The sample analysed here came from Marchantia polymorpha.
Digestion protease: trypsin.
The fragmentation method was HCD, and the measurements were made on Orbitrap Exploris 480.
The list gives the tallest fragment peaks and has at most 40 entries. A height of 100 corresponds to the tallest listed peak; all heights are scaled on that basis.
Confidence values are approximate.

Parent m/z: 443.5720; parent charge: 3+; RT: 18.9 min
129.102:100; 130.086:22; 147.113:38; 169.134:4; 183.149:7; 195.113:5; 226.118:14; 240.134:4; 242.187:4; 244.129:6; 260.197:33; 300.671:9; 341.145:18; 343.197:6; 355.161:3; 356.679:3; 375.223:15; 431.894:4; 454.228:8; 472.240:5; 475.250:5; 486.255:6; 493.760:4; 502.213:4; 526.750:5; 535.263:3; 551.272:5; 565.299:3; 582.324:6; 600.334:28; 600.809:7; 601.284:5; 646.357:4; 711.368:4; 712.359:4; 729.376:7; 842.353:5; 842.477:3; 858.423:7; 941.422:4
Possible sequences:
1. KVDKEEPQN[Deamidated]LK: 99%
Mods: deamidation on N9
Calculated mass: 1327.6983 Da
Cleavages seen: 9 of 10
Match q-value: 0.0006
Neutral mass: 1327.694 Da
Assigned peaks:
129.102:100 = y1-H2O; 130.086:22 = y1-NH3; 147.113:38 = y1; 169.134:4 = unassigned; 183.149:7 = unassigned; 195.113:5 = unassigned; 226.118:14 = internal PQ; 240.134:4 = unassigned; 242.187:4 = y2-H2O; 244.129:6 = internal DK; 260.197:33 = y2; 300.671:9 = b5 2+; 341.145:18 = internal PQN[Deamidated]; 343.197:6 = b3; 355.161:3 = internal EPQ; 356.679:3 = b6-NH3 2+; 375.223:15 = y3; 431.894:4 = unassigned; 454.228:8 = internal PQN[Deamidated]L; 472.240:5 = internal VDKE; 475.250:5 = unassigned; 486.255:6 = y4-NH3; 493.760:4 = y8 2+; 502.213:4 = internal DKEE; 526.750:5 = b9-NH3 2+; 535.263:3 = b9 2+; 551.272:5 = y9 2+; 565.299:3 = unassigned; 582.324:6 = b5-H2O; 600.334:28 = b5; 600.809:7 = y10 2+; 601.284:5 = unassigned; 646.357:4 = unassigned; 711.368:4 = b6-H2O; 712.359:4 = unassigned; 729.376:7 = b6; 842.353:5 = unassigned; 842.477:3 = unassigned; 858.423:7 = y7; 941.422:4 = unassigned